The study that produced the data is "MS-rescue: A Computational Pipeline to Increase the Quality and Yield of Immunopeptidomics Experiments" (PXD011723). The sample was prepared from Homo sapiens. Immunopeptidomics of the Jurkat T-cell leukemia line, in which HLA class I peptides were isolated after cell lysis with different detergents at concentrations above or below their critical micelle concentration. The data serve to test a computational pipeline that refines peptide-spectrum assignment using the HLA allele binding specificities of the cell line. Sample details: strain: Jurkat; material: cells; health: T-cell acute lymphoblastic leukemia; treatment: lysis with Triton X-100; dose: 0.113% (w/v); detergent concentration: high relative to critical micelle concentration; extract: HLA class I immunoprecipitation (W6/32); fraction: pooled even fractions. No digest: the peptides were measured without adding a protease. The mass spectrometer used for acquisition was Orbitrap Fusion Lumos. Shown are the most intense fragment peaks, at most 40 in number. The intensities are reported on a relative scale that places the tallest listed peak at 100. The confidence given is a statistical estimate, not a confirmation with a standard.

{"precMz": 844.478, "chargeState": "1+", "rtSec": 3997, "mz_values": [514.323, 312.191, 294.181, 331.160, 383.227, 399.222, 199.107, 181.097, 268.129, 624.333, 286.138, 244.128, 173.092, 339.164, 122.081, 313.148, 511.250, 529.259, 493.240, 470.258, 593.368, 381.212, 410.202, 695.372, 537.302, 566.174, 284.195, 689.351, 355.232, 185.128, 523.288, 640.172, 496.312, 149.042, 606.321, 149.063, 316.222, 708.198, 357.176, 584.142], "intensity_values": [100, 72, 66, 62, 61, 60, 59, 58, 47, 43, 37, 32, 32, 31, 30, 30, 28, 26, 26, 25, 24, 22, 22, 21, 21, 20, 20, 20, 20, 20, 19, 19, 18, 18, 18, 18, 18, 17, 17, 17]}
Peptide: TAASPTIAL
Confidence in the match: 0.98
Runners-up: none
Modifications: none | Monoisotopic mass: 843.4702 Da | Matched intensity: 62% | Backbone bonds with an ion: 4 of 8 | From protein: Protein scribble homolog (SCRIB, Q14160) | Measured neutral mass: 843.471 Da | Order not fixed by the main ion series: T1-A2, P5-T6, I7-L9
Peak identities:
173.092: b2
185.128: y2-H2O
244.128: b3
268.129: internal SPT-H2O
286.138: internal SPT
294.181: internal PTI-H2O
312.191: internal PTI
313.148: b4-H2O
316.222: y3
331.160: b4
357.176: internal ASPT
383.227: internal PTIA
399.222: internal SPTI
410.202: b5-H2O
496.312: y5-H2O
511.250: b6-H2O
514.323: y5
529.259: b6
624.333: b7-H2O
695.372: b8-H2O